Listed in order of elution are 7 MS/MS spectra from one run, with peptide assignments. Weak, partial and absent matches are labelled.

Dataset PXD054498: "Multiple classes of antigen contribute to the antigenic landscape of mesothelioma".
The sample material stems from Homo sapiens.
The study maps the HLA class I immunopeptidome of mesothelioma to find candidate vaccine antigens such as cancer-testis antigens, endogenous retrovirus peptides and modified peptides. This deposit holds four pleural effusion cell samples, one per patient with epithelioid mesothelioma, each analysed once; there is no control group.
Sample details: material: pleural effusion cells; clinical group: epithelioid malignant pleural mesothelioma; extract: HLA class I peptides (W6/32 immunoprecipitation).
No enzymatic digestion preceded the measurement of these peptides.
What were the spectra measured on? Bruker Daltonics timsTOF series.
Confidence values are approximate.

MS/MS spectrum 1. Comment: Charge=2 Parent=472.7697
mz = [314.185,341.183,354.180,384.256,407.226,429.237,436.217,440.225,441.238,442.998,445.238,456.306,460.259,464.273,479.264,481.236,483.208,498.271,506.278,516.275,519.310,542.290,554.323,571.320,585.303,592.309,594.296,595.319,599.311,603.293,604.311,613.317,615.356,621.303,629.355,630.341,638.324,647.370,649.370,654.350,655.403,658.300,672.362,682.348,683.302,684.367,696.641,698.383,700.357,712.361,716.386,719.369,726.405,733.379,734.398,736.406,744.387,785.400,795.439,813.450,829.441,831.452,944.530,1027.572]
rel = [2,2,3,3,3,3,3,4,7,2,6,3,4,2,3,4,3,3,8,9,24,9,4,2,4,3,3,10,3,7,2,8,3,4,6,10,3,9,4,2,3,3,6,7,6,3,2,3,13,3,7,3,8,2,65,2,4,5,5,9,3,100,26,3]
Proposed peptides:
1. LPSQKTASL [0.99]
Bond coverage: 7 of 8
Taxon: Homo sapiens
Peak annotations: 407.226 [b8++], 429.237 [int QKTA], 441.238 [int PSQK], 445.238 [int SQKT], 519.310 [y5+], 542.290 [int PSQKT], 554.323 [b5+], 629.355 [y6-H2O+], 630.341 [y6-NH3+], 647.370 [y6+], 716.386 [y7-H2O+], 726.405 [b7+], 734.398 [y7+], 795.439 [b8-H2O+], 813.450 [b8+], 831.452 [y8+], 944.530 [p+]

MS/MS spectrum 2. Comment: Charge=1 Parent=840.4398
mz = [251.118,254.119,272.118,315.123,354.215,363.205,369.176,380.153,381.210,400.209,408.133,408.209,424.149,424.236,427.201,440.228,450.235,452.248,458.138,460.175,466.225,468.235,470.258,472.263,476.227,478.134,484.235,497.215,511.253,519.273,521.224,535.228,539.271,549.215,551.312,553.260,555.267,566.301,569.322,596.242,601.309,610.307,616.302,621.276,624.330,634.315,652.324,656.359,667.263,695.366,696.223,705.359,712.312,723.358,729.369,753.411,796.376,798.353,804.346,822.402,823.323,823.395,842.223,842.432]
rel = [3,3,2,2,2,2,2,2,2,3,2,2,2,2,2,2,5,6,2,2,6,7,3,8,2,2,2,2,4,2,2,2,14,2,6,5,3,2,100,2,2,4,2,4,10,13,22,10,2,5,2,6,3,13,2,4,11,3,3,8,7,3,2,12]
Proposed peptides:
1. SPSPPSVAV [0.98]
Bond coverage: 8 of 8
Taxon: Homo sapiens
Peak annotations: 272.118 [b3+], 369.176 [b4+], 381.210 [int PPSV], 452.248 [int PPSVA], 466.225 [b5+], 472.263 [y5+], 535.228 [b6-H2O+], 551.312 [y6-H2O+], 553.260 [b6+], 569.322 [y6+], 624.330 [a7+], 634.315 [b7-H2O+], 652.324 [b7+], 656.359 [y7+], 695.366 [a8+], 705.359 [b8-H2O+], 723.358 [b8+], 753.411 [y8+], 822.402 [p-H2O+], 823.395 [p-NH3+]

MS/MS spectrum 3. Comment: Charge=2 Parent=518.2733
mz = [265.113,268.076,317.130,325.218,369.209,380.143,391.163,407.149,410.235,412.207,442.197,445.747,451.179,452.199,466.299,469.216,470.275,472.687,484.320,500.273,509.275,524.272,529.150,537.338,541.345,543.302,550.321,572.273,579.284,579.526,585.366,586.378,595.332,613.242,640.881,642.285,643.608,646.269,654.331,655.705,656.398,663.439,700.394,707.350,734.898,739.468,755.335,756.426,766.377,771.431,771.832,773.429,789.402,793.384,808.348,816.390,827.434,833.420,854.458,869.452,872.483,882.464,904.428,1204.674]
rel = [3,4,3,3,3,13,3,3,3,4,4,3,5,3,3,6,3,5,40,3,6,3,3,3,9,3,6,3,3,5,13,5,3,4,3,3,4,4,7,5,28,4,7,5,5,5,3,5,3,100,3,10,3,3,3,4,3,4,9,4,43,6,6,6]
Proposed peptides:
1. YTDATPLRV [0.95]
Bond coverage: 5 of 8
Taxon: Homo sapiens
Peak annotations: 265.113 [b2+], 380.143 [b3+], 451.179 [b4+], 484.320 [y4+], 509.275 [p-H2O++], 585.366 [y5+], 586.378 [y5+ M+1], 656.398 [y6+], 771.431 [y7+], 854.458 [y8-H2O+], 872.483 [y8+]

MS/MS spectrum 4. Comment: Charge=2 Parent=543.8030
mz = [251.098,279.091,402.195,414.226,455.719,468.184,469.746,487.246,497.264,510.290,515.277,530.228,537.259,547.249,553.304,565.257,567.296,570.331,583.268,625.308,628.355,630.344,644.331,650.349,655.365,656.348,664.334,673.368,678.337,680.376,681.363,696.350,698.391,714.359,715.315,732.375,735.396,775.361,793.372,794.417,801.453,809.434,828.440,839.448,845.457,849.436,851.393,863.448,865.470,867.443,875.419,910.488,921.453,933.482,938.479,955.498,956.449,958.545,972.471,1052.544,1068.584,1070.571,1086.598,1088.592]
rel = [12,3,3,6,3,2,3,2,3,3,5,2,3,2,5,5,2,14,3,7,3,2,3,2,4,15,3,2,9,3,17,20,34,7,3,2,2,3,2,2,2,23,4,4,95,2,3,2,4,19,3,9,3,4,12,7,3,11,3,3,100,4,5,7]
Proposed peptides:
1. QLFQRPNAL [0.99]
Bond coverage: 6 of 8
Taxon: Homo sapiens
Peak annotations: 414.226 [y4+], 469.746 [b8-NH3++], 553.304 [y5-NH3+], 570.331 [y5+], 655.365 [b5-H2O+], 656.348 [b5-NH3+], 673.368 [b5+], 681.363 [y6-NH3+], 698.391 [y6+], 828.440 [y7-NH3+], 845.457 [y7+], 867.443 [b7-NH3+], 938.479 [b8-NH3+], 955.498 [b8+], 958.545 [y8+], 1086.598 [p+]

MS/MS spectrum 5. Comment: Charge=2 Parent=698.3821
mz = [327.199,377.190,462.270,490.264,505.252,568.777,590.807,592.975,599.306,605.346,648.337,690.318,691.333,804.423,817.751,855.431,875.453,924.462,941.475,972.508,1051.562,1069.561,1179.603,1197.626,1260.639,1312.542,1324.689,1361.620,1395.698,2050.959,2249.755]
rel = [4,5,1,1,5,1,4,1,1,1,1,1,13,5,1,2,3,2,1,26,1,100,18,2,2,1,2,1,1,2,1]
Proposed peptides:
1. VVQPPALWQTEK [0.99]
Bond coverage: 8 of 11
Taxon: Homo sapiens
Peak annotations: 327.199 [b3+], 377.190 [y3+], 505.252 [y4+], 590.807 [y10-NH3++], 599.306 [y10++], 691.333 [y5+], 804.423 [y6+], 875.453 [y7+], 972.508 [y8+], 1051.562 [y9-H2O+], 1069.561 [y9+], 1179.603 [y10-H2O+], 1197.626 [y10+]

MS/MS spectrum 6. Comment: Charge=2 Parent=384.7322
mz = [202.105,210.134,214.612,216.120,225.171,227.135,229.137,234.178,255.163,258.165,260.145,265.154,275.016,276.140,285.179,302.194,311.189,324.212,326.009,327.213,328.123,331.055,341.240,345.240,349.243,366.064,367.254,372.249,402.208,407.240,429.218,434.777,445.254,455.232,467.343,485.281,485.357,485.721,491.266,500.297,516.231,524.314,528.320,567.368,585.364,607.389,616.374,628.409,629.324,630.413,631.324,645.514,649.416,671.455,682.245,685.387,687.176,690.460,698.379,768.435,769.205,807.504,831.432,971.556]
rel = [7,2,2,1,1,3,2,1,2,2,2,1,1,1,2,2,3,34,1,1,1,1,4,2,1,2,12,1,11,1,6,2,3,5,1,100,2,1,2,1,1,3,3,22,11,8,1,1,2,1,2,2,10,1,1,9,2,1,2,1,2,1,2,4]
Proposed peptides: unassigned

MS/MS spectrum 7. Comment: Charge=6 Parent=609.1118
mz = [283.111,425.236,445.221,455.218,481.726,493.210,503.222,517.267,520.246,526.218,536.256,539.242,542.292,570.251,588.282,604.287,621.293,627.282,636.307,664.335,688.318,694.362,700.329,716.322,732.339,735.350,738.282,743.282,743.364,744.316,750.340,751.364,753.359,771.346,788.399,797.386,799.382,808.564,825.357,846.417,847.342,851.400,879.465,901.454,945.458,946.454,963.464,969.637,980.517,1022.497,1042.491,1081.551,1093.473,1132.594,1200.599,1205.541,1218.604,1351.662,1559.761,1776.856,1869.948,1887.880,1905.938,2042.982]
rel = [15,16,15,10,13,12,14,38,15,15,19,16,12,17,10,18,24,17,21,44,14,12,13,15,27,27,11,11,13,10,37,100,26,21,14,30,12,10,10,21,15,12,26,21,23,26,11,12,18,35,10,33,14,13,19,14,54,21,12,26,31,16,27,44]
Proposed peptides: unidentified